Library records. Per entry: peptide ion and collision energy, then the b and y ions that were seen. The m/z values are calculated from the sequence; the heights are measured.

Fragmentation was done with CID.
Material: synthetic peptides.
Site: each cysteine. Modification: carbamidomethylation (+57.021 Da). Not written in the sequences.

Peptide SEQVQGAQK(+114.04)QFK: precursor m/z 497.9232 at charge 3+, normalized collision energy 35
(217.0819) 240 <b2>
(294.1812) 30 <y2>
(332.6925) 10 <y4^2>
(345.1405) 80 <b3>
(396.7218) 30 <y5^2>
(422.2398) 40 <y3>
(432.2403) 40 <y6^2>
(444.2089) 70 <b4>
(460.7511) 200 <y7^2>
(524.7803) 120 <y8^2>
(535.7649) 10 <b9^2>
(572.2675) 30 <b5>
(574.3146) 340 <y9^2>
(599.7942) 10 <b10^2>
(638.3439) 1000 <y10^2>
(664.3777) 70 <y4>
(673.3284) 30 <b11^2>
(700.3260) 10 <b7>
(702.8651) 40 <y11^2>
(792.4363) 50 <y5>
(920.4948) 40 <y7>
(1048.5535) 10 <y8>

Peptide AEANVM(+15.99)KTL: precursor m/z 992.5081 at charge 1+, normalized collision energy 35
(361.2445) 70 <y3>
(386.1670) 20 <b4>
(485.2354) 270 <b5>
(508.2799) 250 <y4>
(607.3484) 100 <y5>
(632.2708) 350 <b6>
(721.3913) 120 <y6>
(760.3658) 390 <b7>
(792.4284) 500 <y7>
(861.4135) 1000 <b8>
(921.4710) 20 <y8>

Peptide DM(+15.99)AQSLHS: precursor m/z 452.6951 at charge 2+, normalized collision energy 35
(243.1088) 91 <y2>
(263.0696) 291 <b2>
(321.6639) 18 <y6^2>
(334.1067) 127 <b3>
(356.1928) 73 <y3>
(395.1816) 127 <y7^2>
(400.1738) 473 <b7^2>
(443.2249) 1000 <y4>
(462.1653) 91 <b4>
(549.1973) 55 <b5>
(571.2834) 291 <y5>
(642.3206) 746 <y6>
(662.2814) 55 <b6>
(799.3403) 400 <b7>

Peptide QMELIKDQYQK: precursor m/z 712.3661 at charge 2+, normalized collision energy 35
(260.1064) 45 <b2>
(372.2097) 182 <b6^2>
(389.1489) 136 <b3>
(438.2347) 182 <y3>
(502.2330) 182 <b4>
(518.2953) 91 <y8^2>
(566.2933) 909 <y4>
(575.2841) 45 <b9^2>
(582.8166) 227 <y9^2>
(615.3171) 227 <b5>
(639.3134) 227 <b10^2>
(648.3369) 636 <y10^2>
(681.3203) 818 <y5>
(809.4152) 1000 <y6>
(858.4390) 364 <b7>
(922.4993) 409 <y7>
(986.4976) 45 <b8>
(1035.5834) 227 <y8>
(1149.5609) 91 <b9>
(1164.6259) 273 <y9>
(1277.6195) 182 <b10>

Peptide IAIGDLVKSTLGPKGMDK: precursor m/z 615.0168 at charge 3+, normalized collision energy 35
(185.1284) 30 <b2>
(225.6045) 40 <y4^2>
(298.2125) 20 <b3>
(338.1783) 10 <y6^2>
(355.2340) 10 <b4>
(366.6891) 30 <y7^2>
(423.2311) 20 <y8^2>
(450.2017) 20 <y4>
(470.2609) 30 <b5>
(499.7977) 10 <b10^2>
(517.2710) 50 <y10^2>
(556.3397) 20 <b11^2>
(578.2966) 260 <y5>
(581.3184) 80 <y11^2>
(583.3450) 20 <b6>
(584.8505) 20 <b12^2>
(630.8527) 40 <y12^2>
(675.3494) 30 <y6>
(682.4134) 20 <b7>
(687.3947) 110 <y13^2>
(697.4243) 10 <b14^2>
(725.9351) 10 <b15^2>
(732.3709) 80 <y7>
(744.9081) 70 <y14^2>
(773.4189) 700 <y15^2>
(791.4553) 30 <b16^2>
(810.5084) 20 <b8>
(829.9609) 1000 <y16^2>
(845.4550) 30 <y8>
(848.9688) 230 <b17^2>
(865.4795) 350 <y17^2>
(998.5881) 10 <b10>
(1033.5347) 30 <y10>

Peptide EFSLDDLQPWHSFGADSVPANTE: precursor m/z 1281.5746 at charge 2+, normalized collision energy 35
(531.2409) 1000 <y5>
(592.2613) 20 <b5>
(630.3093) 80 <y6>
(684.8146) 20 <b11^2>
(801.8648) 30 <b13^2>
(820.3723) 20 <b7>
(832.3683) 20 <y8>
(871.8921) 20 <y16^2>
(928.4341) 10 <y17^2>
(948.4309) 30 <b8>
(960.4269) 70 <y10>
(966.9236) 30 <b17^2>
(1016.4578) 70 <b18^2>
(1064.9841) 40 <b19^2>
(1100.0031) 10 <y20^2>
(1100.5027) 60 <b20^2>
(1107.4952) 60 <y11>
(1143.5190) 40 <y21^2>
(1331.5862) 70 <y13>
(1368.6219) 10 <b11>
(1455.6539) 30 <b12>
(1602.7223) 60 <b13>
(1614.7183) 240 <y15>
(1659.7438) 20 <b14>
(1730.7809) 80 <b15>
(1845.8079) 60 <b16>
(1932.8398) 30 <b17>

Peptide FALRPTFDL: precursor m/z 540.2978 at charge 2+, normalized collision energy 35
(219.1128) 200 <b2>
(244.6526) 20 <b4^2>
(247.1288) 110 <y2>
(332.1969) 60 <b3>
(394.1973) 50 <y3>
(417.2371) 40 <b7^2>
(431.2451) 60 <y7^2>
(466.7636) 50 <y8^2>
(474.7505) 1000 <b8^2>
(488.2980) 310 <b4>
(495.2449) 20 <y4>
(592.2977) 280 <y5>
(686.3984) 60 <b6>
(748.3988) 110 <y6>
(833.4669) 270 <b7>
(861.4828) 300 <y7>
(948.4938) 210 <b8>

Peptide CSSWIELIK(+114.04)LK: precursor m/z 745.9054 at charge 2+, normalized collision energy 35
(248.0699) 80 <b2>
(260.1969) 90 <y2>
(335.1020) 90 <b3>
(429.2764) 10 <y6^2>
(485.8184) 60 <y7^2>
(502.3347) 830 <y3>
(521.1813) 80 <b4>
(578.8581) 40 <y8^2>
(615.4188) 500 <y4>
(616.3106) 190 <b9^2>
(622.3741) 80 <y9^2>
(634.2654) 140 <b5>
(665.8901) 20 <y10^2>
(728.5029) 610 <y5>
(763.3079) 60 <b6>
(857.5455) 1000 <y6>
(876.3920) 170 <b7>
(970.6295) 670 <y7>
(989.4761) 240 <b8>
(1156.7089) 240 <y8>
(1231.6140) 90 <b9>
(1243.7408) 190 <y9>
(1344.6980) 110 <b10>

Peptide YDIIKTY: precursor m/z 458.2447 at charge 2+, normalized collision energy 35
(182.0812) 120 <y1>
(262.6576) 10 <y4^2>
(279.0975) 650 <b2>
(283.1288) 70 <y2>
(319.1996) 50 <y5^2>
(392.1816) 240 <b3>
(411.2238) 230 <y3>
(505.2657) 80 <b4>
(524.3079) 590 <y4>
(633.3607) 20 <b5>
(637.3920) 1000 <y5>
(734.4083) 100 <b6>
(752.4189) 150 <y6>